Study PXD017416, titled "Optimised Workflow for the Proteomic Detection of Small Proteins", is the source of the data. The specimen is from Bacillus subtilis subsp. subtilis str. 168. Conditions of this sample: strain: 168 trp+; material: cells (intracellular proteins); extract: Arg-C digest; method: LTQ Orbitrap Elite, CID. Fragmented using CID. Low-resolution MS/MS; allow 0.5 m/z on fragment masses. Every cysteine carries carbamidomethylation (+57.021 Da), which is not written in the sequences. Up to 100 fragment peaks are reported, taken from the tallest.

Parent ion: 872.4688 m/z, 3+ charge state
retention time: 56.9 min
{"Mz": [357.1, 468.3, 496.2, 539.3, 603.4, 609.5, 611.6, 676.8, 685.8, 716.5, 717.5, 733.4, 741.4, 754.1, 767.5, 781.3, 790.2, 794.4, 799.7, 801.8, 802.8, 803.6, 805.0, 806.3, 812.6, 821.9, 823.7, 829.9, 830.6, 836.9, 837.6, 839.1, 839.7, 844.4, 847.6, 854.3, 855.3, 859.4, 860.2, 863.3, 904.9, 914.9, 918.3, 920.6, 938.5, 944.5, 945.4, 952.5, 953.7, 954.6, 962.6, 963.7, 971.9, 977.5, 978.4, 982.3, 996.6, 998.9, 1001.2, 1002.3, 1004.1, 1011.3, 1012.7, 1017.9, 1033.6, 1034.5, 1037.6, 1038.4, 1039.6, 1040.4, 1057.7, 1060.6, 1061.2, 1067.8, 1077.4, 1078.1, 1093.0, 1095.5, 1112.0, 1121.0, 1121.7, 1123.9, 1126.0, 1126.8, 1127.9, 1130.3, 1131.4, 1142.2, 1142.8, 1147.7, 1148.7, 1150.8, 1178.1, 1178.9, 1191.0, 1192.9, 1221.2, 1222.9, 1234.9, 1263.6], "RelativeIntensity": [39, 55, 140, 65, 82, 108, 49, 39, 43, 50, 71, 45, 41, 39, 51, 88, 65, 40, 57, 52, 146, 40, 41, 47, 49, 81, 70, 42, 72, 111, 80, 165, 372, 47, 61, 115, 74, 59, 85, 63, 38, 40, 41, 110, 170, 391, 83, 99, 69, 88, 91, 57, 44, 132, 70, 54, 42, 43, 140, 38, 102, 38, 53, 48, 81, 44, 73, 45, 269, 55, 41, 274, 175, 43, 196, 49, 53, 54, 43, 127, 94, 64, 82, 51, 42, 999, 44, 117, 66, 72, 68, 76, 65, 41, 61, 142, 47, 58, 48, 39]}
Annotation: 496.2: y4; 609.5: y5 +L; 938.5: y8 +DDV; 1037.6: y9 +V; 1263.6: y11 +IL; 1130.3: y20(2+); 357.1: b4; 781.3: b8; 839.7: b16(2+); 954.6: b18(2+) +DD; 1004.1: b19(2+) +V; 1060.6: b20(2+) +L; 1142.2: b21(2+) +Y; 1192.9: b22(2+) +T; 1038.4: y9 13C
Shortlist:
1. GADIPVDITDQKVILVDDVLYTGR | confident
Modifications: none | Formula: C116H191N29O39 | Calculated monoisotopic mass: 2614.3854 Da | Share of listed intensity explained: 31% | Bonds covered: 10 of 23 | Residues whose order the peaks leave open: G1-I4, P5-I8, T9-V13, G23-R24